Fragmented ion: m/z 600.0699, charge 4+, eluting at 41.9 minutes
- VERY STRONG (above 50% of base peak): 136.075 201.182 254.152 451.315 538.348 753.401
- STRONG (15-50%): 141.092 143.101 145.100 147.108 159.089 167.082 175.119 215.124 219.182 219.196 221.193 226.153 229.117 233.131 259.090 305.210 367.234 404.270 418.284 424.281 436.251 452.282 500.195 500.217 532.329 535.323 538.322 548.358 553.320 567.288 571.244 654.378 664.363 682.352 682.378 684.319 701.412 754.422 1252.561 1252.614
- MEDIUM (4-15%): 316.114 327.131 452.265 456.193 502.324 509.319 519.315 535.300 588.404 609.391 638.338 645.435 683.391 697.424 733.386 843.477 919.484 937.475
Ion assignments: 451.32 (y1), 538.35 (y2), 701.41 (y3), 452.28 (b1), 553.32 (b2), 682.38 (b3), 753.40 (b4), 937.48 (b6), 1252.61 (b9), 683.39 (y3-H2O), 535.32 (b2-H2O), 664.36 (b3-H2O), 919.48 (b6-H2O), 424.28 (a1), 654.38 (a3), 316.11 (internal AED), 500.20 (internal PSAED), 136.08 (imm. Y), 305.21 (intact tag)
Best candidate: [+304.2054]-FTEAPSAEDLALFYSK[+304.2054] 99%
Modified residues: an iTRAQ 8-plex tag on the N-terminus and an iTRAQ 8-plex tag on K16
Monoisotopic mass: 2396.2725 Da
Matched intensity: 41%
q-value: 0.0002
Source protein: acylaminoacyl-peptidase (Ahy_B02g060597, A0A445AJ02)

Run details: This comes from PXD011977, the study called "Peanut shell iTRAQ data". Sample: Arachis hypogaea. The sample: run type: fraction series; material: shell; extract: high-pH reversed-phase peptide fraction; itraq channels: mixed treatment conditions. Protein cleavage by trypsin. Source instrument: TripleTOF 5600.